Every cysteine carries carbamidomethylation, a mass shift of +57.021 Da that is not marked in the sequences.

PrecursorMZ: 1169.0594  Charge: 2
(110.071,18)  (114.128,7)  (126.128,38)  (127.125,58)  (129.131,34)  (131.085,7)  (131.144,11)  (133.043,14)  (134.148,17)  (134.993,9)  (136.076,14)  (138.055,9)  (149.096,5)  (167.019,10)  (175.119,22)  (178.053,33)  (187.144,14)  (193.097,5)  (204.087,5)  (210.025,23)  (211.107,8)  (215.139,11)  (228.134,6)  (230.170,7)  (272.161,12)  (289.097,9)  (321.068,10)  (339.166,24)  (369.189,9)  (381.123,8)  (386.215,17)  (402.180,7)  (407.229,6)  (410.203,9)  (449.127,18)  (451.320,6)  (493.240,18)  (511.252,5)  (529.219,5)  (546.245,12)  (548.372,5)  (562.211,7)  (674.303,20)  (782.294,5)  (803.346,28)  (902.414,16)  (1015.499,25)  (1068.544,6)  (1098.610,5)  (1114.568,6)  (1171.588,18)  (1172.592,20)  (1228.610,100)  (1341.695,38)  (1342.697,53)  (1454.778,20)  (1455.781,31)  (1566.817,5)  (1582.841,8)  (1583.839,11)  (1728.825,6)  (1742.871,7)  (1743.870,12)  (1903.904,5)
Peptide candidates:
* TLGYCCQLIGGVLVEQCPNR (prob. 99%)
PTMs: only the fixed ones
Molecular formula: C98H161N29O31S3
Monoisotopic mass: 2336.1075 Da
Share of listed intensity explained: 58%
Precursor neutral mass: 2336.104 Da
Order not shown by the fragments: T1-L2, Y4-C5, P18-N19
Fragment annotation:
ion	m/z
y1	175.12
y3	386.22
y4	546.25
y5	674.30
y6	803.35
y7	902.41
y8	1015.50
y9	1114.57
y10	1171.59
y11	1228.61
y12	1341.70
y13	1454.78
y14	1582.84
y15	1742.87
b2	215.14
b3	272.16
y3-NH3	369.19
y4-NH3	529.22
a2	187.14
internal IGG	228.13
internal GYC	381.12
internal CQL	402.18
internal CCQ	449.13
internal CCQL	562.21
imm. C(cam)	133.04
imm. Y	136.08
y10 13C	1172.59
y12 13C	1342.70
y13 13C	1455.78
y14 13C	1583.84
y15 13C	1743.87

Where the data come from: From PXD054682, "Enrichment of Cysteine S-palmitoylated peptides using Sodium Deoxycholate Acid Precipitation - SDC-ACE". Organisms in this study: Acyrthosiphon pisum and Mus musculus. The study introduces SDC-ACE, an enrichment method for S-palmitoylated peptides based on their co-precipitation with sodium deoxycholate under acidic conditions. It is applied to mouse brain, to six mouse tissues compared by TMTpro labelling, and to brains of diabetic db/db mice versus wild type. Carbonate membrane enrichment, NEM blocking of free cysteines, Lys-C/trypsin digestion, TMTpro labelling, SDC acid precipitation, DTT de-palmitoylation and iodoacetamide alkylation, high-pH RP fractionation into 20 fractions; nanoLC C18, Orbitrap Exploris 480, HCD. Experimental condition: material: tissue membrane protein fraction (pooled TMT mix of six tissues); tmt channels: kidney, heart, brain, liver, brown adipose tissue, white adipose tissue (2 replicates each), tissue mixture; extract: SDC-ACE enriched de-palmitoylated peptides; method: TMTpro labelling, high pH RP fractionation, Orbitrap Exploris 480, HCD; fraction: high pH fraction 01. The digestion used trypsin. These are HCD spectra.